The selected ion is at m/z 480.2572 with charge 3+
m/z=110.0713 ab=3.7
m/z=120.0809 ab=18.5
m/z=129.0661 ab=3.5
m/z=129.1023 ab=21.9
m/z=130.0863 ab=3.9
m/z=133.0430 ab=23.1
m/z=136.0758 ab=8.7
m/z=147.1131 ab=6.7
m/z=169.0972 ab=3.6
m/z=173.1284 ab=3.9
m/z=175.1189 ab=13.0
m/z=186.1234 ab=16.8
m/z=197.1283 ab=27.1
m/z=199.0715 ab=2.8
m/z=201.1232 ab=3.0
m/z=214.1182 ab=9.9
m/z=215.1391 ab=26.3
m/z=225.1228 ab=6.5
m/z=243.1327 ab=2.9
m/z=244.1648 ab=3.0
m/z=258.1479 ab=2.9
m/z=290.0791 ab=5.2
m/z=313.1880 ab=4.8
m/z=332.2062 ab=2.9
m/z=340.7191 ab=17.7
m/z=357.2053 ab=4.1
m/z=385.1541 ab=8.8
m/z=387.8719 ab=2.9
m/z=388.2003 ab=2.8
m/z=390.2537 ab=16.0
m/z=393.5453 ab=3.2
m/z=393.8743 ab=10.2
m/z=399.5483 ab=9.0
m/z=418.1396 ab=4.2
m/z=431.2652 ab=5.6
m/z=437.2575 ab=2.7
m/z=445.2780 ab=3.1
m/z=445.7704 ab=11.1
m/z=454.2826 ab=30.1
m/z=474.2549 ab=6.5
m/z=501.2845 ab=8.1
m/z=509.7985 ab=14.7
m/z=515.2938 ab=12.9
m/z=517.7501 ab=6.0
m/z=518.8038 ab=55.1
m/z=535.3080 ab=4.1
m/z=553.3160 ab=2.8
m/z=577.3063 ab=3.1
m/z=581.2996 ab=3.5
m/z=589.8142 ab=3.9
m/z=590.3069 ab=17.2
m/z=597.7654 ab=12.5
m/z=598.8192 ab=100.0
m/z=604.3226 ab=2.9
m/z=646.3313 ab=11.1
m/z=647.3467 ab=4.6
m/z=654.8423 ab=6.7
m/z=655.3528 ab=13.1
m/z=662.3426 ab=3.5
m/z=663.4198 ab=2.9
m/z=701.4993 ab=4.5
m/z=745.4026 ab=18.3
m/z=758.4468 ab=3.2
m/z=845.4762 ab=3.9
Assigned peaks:
ion	m/z
y1	175.1189
y5²⁺	340.7191
y6²⁺	390.2537
y7²⁺	454.2826
y8²⁺	518.8038
y9²⁺	598.8192
y9³⁺	399.5483
b2	243.1327
y5-NH3²⁺	332.2062
y7-NH3²⁺	445.7704
y8-H2O²⁺	509.7985
y9-H2O²⁺	589.8142
y9-NH3²⁺	590.3069
b2-H2O	225.1228
b3-H2O	385.1541
a2	215.1391
prec-H2O³⁺	474.2549
internal-C(cam)E	290.0791
internal-C(cam)EQ	418.1396
imm. H	110.0713
imm. C(cam)	133.0430
Peptide matches:
- ELC(cam)EQVHVRLR | 99%
Modifications: carbamidomethylation on C3 | Molecular formula: C60H103N21O18S | Monoisotopic mass: 1437.7511 Da | Mass error: -0.9 ppm | Explained intensity: 55% | Cleavages seen: 6 of 10 | Stretches of unproven order: E1-L2, H7-L10

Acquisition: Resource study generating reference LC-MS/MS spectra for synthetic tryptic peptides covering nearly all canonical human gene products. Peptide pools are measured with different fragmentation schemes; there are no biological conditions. Conditions of this sample: run type: standard. Dissociation method: HCD. Source: synthetic peptides.